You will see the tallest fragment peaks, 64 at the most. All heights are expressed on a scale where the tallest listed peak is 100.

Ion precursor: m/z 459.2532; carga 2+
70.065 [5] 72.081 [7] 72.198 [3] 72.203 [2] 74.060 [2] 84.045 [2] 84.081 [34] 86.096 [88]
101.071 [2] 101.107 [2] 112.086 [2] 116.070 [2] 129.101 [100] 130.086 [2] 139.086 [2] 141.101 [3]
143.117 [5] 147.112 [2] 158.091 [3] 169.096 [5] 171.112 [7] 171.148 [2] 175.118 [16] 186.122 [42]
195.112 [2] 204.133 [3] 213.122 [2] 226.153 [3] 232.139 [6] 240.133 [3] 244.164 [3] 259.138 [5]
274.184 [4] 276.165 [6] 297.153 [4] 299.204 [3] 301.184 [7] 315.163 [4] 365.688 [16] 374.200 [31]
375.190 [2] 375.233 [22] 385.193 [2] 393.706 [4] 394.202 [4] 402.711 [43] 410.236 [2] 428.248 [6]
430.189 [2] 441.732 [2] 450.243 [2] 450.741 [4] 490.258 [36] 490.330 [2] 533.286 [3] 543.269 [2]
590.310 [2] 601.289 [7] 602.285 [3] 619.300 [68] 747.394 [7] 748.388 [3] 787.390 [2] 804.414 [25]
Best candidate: LGKEDVTR
P(correct): 99%
Elemental formula: C38H68N12O14
Theoretical neutral mass: 916.4978 Da
Organism: Nitrospira moscoviensis
Precursor neutral mass: 916.492 Da
Order not shown by the fragments: none
Marked peaks: immonium V at 72.08 | immonium T at 74.06 | immonium E-H2O at 84.05 | immonium K-NH3 at 84.08 | immonium L/I at 86.10 | immonium K at 101.11 | immonium R-NH3 at 112.09 | a2 at 143.12 | y1-NH3 at 158.09 | b2 at 171.11 | y1 at 175.12 | int(GK) at 186.12 | y2-NH3 at 259.14 | y2 at 276.17 | int(GKE-H2O) at 297.15 | b3 at 299.20 | int(GKE) at 315.16 | y6-NH3 2+ at 365.69 | y6 2+ at 374.20 | y3 at 375.23 | y7-H2O 2+ at 393.71 | y7-NH3 2+ at 394.20 | y7 2+ at 402.71 | b4-H2O at 410.24 | b4 at 428.25 | int(GKED) at 430.19 | parent-H2O 2+ at 450.24 | parent-NH3 2+ at 450.74 | y4 at 490.26 | b5 at 543.27 | y5-H2O at 601.29 | y5 at 619.30 | y6 at 747.39 | y7-NH3 at 787.39 | y7 at 804.41

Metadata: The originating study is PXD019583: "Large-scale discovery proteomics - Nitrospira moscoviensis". The sample analysed here came from Nitrospira moscoviensis. Sample details: run type: fraction series; strain: M-1; genome: NZ_CP011801.1; material: cells; medium: NOB mineral salts medium with nitrite; setting: membrane bioreactor, steady state; extract: soluble protein fraction, high pH reversed-phase fractionated; fraction: high pH fraction 1. For digestion, trypsin was used. Spectrometer: Q Exactive.